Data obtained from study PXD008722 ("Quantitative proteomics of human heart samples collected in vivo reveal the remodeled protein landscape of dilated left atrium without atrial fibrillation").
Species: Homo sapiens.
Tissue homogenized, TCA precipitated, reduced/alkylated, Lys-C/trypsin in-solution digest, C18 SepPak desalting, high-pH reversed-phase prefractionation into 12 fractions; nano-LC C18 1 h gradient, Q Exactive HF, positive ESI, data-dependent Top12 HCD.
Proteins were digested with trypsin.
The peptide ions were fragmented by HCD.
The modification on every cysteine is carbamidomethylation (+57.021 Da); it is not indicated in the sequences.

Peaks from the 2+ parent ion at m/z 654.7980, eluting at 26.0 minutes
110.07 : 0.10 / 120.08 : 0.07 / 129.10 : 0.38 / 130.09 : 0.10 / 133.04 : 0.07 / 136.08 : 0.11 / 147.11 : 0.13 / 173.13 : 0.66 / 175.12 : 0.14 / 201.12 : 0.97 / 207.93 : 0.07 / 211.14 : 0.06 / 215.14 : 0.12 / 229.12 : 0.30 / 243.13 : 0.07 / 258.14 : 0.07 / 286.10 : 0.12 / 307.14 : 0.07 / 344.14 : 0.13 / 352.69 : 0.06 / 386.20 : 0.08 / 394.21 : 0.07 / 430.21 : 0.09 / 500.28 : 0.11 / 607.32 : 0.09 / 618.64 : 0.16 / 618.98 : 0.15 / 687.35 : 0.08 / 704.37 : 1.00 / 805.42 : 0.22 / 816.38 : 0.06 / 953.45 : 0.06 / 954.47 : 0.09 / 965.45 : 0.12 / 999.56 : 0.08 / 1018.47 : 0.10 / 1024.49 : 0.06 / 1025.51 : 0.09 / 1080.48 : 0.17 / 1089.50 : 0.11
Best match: DLDCTPGFQQK
Posterior probability: 99%
Elemental formula: C55H85N15O20S | Precursor mass error: -0.1 ppm | Bond coverage: 6 of 10 | From protein: Cadherin-13 (CDH13, P55290) | Peptide ends: one end was not made by the enzyme | Residues the ladder does not order: D1-L2, G7-Q10
Explained peaks:
120.08	imm. F
129.10	y1-H2O
130.09	y1-NH3
133.04	imm. C(cam)
147.11	y1
201.12	a2
229.12	b2
258.14	y2-NH3
344.14	b3
352.69	y6^2+
386.20	y3-NH3
394.21	y7-H2O^2+
430.21	PGFQ internal
607.32	y5
687.35	y6-NH3
704.37	y6
805.42	y7
965.45	y8
1080.48	y9